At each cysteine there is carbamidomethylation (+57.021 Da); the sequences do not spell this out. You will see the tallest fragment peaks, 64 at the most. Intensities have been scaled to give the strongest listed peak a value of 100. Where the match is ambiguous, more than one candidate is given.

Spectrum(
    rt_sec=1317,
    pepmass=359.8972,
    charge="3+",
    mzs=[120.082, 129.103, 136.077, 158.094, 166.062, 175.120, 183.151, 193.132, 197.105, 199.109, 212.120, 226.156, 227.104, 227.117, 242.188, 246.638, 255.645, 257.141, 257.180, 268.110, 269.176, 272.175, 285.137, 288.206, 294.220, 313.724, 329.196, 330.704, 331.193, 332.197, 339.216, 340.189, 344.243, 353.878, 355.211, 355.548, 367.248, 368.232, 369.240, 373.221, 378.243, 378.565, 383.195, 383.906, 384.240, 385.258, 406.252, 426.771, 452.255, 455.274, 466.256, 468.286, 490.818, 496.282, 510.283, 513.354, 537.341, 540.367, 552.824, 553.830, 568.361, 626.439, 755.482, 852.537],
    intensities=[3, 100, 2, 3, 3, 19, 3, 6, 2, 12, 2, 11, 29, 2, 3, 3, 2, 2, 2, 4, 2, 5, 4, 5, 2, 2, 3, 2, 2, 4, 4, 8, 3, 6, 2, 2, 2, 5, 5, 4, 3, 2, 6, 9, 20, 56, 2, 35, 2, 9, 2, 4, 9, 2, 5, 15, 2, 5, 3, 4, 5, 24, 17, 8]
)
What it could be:
- PKPEIKPLR (0.99)
PTMs: none | Molecular formula: C50H88N14O12 | Theoretical neutral mass: 1076.6706 Da | Precursor mass error: -0.8 ppm | Bond coverage: 8 of 8 | Protein: Small ribosomal subunit protein mS23 (LOC113491881, A0A7E5V9B4) | Taxon: Trichoplusia ni | Neutral mass: 1076.670 Da
Ions assigned:
385.258  y3
426.771  y7^2+
227.104  int PE
626.439  y5
175.120  y1
755.482  y6
513.354  y4
199.109  int PE-CO
226.156  b2
490.818  y8^2+
340.189  int PEI
852.537  y7
193.132  y3^2+
369.240  y6-H2O^2+
368.232  y3-NH3
288.206  y2
468.286  int KPEI
158.094  y1-NH3
242.188  int IK
378.243  y6^2+
313.724  y5^2+
367.248  y3-H2O
257.180  y4^2+
452.255  b4

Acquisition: The sample under study is from Trichoplusia ni. Sample details: strain: High Five cells; material: purified recombinant human UBR4/KCMF1/CALM1 complex with copurified insect proteins; extract: HisTrap affinity and size-exclusion purification. Peptides were produced with trypsin as the protease. Fragmentation: HCD; instrument: Orbitrap Exploris 480.